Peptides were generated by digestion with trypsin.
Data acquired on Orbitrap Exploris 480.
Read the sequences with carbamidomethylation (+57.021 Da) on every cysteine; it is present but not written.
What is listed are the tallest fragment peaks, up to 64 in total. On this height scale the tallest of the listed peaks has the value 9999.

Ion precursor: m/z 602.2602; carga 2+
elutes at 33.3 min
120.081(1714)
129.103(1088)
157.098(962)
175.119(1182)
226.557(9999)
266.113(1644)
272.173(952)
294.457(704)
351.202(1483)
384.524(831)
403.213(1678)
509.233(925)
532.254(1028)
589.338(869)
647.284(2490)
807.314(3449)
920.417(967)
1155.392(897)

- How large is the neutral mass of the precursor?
  It comes to 1202.506 Da, via (m/z − 1.00728) × 2.

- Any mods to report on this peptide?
  None.

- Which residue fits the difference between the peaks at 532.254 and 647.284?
  gap=115.030; residue=aspartate (D); residue mass=115.027

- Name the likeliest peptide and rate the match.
  #1 EGPLCDEPMR: very strong, 99%

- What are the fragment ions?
  175.119 [y1], 266.113 [b3-H2O], 403.213 [y3], 509.233 [y8++], 532.254 [y4], 647.284 [y5], 807.314 [y6]